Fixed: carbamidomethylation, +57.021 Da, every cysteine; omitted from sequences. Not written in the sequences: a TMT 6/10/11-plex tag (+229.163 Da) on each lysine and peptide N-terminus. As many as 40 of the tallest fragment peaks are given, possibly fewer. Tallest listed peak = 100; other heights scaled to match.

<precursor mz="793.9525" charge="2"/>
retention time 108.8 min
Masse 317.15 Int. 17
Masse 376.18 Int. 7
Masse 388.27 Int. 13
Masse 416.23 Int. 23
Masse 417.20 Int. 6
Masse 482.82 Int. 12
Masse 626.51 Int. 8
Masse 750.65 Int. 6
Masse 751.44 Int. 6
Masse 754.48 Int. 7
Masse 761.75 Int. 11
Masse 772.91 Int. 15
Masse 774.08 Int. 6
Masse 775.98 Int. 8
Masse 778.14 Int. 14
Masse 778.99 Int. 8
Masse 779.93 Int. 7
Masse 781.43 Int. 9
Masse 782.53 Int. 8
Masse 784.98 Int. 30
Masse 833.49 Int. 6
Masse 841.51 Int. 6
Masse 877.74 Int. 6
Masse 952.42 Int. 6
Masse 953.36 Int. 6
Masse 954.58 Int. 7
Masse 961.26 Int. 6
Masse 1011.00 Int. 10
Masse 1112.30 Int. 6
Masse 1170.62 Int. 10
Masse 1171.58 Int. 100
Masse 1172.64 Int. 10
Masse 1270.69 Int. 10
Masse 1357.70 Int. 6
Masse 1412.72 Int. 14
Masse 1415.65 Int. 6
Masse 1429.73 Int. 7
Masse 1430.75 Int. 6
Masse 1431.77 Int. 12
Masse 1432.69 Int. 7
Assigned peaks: y7 = 833.49 | y10 = 1171.58 | y11 = 1270.69 | b1 = 317.15 | b2 = 416.23 | b4 = 626.51 | b5 = 754.48 | b6 = 841.51 | b7 = 954.58 | b9 = 1170.62 | b11 = 1412.72 | a2 = 388.27 | prec-H2O²⁺ = 784.98 | y10 13C = 1172.64
Possible identities: {"SVPIQSLSELER": "99%"}
Elemental formula: C66[13C]4H120N17[15N]O23
Monoisotopic mass: 1585.8878 Da
Mass error: +1.7 ppm
Share of listed intensity explained: 56%
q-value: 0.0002
Organism: Homo sapiens
Neutral mass: 1585.890 Da
Order taken from the database: P3-I4, S8-E9, L10-E11

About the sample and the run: Sample organism: Homo sapiens. Peptides were produced with trypsin as the protease. The instrument was Orbitrap Fusion, and the fragmentation method was CID. Fragment m/z values are accurate only to about 0.5.